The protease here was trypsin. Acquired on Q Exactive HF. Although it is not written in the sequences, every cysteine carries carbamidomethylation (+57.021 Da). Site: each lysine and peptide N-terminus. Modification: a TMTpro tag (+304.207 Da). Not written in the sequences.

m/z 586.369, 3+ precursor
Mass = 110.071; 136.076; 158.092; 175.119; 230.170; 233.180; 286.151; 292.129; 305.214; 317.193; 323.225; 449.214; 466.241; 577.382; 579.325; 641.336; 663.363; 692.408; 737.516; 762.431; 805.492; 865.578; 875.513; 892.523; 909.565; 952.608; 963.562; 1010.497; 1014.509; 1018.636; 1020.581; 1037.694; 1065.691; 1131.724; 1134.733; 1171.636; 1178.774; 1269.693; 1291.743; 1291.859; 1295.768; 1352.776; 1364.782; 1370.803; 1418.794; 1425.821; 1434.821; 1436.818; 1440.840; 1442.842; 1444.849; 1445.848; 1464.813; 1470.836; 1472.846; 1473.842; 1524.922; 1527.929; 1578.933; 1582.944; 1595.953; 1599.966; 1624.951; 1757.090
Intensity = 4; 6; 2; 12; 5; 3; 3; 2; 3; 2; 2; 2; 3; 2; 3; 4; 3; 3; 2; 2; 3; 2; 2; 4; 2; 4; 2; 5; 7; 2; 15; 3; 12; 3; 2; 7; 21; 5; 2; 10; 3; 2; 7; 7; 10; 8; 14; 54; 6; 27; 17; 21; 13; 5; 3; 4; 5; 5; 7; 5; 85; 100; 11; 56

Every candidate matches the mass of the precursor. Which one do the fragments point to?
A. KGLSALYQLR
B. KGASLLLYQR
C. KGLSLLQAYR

It's B: KGASLLLYQR. Matching the b and y ions to the spectrum gives 8 for A, 14 for B and 4 for C.

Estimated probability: 0.99
Ions assigned: 1757.090: precursor, 1178.774: b6, 1020.581: y9, 175.119: y1, 1065.691: b5, 1291.859: b7, 136.076: immonium Y, 892.523: y7, 952.608: b4, 692.408: y5, 1037.694: a5, 305.214: tag ion, 579.325: y4, 286.151: y2-NH3, 805.492: y6, 466.241: y3, 449.214: y3-NH3, 158.092: y1-NH3, 737.516: b1, 963.562: y8, 865.578: b3